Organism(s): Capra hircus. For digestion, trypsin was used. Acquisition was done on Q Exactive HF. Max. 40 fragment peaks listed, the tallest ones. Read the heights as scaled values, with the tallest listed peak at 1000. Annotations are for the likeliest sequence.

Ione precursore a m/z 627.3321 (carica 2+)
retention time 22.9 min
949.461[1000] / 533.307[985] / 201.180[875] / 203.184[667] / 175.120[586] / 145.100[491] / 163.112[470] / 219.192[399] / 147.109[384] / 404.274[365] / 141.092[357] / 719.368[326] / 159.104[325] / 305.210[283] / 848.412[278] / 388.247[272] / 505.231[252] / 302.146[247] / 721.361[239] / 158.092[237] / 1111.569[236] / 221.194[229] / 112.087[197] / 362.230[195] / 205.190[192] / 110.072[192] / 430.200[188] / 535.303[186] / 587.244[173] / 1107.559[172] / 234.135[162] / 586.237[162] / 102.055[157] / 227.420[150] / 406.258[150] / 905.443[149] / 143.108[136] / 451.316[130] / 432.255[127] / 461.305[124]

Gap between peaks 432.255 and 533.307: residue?
Observed 101.052, residue mass 101.048, matched to threonine (T).

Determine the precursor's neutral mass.
The neutral mass is 1252.650 Da, from (m/z − 1.00728) × 2.

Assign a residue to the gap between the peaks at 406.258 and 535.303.
A gap of 129.045 fits glutamate (E), residue mass 129.043.

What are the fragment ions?
175.120 (y1), 432.255 (y4), 533.307 (y5), 719.368 (y7), 848.412 (y8), 406.258 (b1), 535.303 (b2), 721.361 (b4), 158.092 (y1-NH3), 302.146 (y3-NH3), 102.055 (imm E), 112.087 (imm R-NH3)

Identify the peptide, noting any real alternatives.
[iTRAQ8plex]-TEADTISGR - near certain, 99%

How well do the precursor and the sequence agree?
The calculated m/z comes out at 627.3356, for an error of -5.5 ppm.

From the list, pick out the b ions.
b1, b2 and b4.

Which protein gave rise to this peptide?
non-specific serine/threonine protein kinase (HIPK1, A0A8C2RDW3), residues 1141 to 1149 (shared; other genes: 1).

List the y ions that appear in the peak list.
y1, y4, y5, y7 and y8.